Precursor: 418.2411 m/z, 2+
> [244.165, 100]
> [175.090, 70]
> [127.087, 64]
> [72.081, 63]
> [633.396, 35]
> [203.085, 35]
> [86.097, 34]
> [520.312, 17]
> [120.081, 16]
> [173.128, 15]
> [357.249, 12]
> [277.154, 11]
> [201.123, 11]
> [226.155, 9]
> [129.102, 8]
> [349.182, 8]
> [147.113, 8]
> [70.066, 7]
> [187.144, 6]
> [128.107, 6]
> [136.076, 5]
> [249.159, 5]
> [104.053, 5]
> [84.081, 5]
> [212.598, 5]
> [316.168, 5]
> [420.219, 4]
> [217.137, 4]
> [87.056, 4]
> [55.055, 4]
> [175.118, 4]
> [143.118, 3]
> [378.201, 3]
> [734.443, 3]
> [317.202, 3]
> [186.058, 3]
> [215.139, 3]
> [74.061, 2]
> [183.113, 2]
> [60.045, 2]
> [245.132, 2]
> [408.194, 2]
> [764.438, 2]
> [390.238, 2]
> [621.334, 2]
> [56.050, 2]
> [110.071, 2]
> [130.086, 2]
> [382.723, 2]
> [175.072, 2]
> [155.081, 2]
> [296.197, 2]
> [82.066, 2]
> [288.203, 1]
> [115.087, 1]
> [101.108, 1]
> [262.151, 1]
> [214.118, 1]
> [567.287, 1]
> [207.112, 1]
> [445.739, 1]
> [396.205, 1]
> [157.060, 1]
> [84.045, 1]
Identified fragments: {"147.11": "y1 +K", "244.17": "y2 +P", "357.25": "y3 +I", "520.31": "y4 +Y", "633.40": "y5 +L", "317.20": "y5(2+)", "764.44": "y6 +M", "382.72": "y6(2+)", "203.09": "b2 +AM", "316.17": "b3 +L", "129.10": "y1-H2O", "130.09": "y1-NH3", "226.16": "y2-H2O", "175.09": "a2", "217.14": "internal-ML-CO", "245.13": "internal-ML", "249.16": "internal-LY-CO", "277.15": "internal-LY", "390.24": "internal-LYI", "408.19": "internal-MLY", "70.07": "imm(P)", "84.08": "imm(K-NH3)", "86.10": "imm(L/I)", "101.11": "imm(K)", "104.05": "imm(M)", "136.08": "imm(Y)"}
Top candidate: AMLYIPK - firm, 99%
Elemental formula: C40H66N8O9S | Calculated mass: 834.4673 Da | Mass error: +0.4 ppm | Explained intensity: 61% | Cleavages seen: 6 of 6 | Protein: Hsp90-like protein (CNAG_06150, J9VVA4) | Location: 308-314 | Measured neutral mass: 834.468 Da

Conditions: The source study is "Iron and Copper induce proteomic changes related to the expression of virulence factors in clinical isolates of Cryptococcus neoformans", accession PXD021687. Sampled organism(s): Cryptococcus neoformans VNI. Sample conditions: strain: clinical isolate 2807 (VNI); material: cytoplasmic protein extract of yeast cells; medium: minimal medium. Protease for the digest: trypsin. For these measurements the instrument was Q Exactive HF.